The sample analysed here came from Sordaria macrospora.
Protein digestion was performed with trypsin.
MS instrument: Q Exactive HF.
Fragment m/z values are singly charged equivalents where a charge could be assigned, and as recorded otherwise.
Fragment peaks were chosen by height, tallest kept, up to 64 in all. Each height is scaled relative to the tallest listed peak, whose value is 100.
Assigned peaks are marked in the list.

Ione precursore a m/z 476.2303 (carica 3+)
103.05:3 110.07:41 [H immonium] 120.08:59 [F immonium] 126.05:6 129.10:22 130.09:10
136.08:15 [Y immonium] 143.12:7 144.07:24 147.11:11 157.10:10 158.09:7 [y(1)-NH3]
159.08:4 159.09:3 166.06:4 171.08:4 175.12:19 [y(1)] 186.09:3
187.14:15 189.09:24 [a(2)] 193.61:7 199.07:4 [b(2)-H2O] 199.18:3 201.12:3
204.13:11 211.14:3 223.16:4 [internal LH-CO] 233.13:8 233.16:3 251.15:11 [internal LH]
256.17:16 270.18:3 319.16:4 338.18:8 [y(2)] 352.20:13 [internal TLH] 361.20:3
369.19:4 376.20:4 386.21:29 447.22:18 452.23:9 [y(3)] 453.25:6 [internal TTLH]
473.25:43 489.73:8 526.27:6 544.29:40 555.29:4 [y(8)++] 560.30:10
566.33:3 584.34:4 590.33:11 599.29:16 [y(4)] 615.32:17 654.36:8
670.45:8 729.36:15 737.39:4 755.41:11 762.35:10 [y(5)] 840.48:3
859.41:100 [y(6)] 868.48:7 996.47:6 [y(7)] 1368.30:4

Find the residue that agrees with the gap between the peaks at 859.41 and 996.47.
It works out to 137.06, which fits histidine (H) (residue mass 137.06).

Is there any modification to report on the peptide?
None to report.

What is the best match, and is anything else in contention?
DTTLHPYFNYR
Est. probability: 99%
Alternative assignments: -

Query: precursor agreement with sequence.
The calculated m/z comes out at 476.2298, for an error of +0.9 ppm.

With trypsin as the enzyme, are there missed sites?
No.

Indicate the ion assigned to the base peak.
m/z 859.41 = y(6); the last 6 residues (PYFNYR), charge 1+.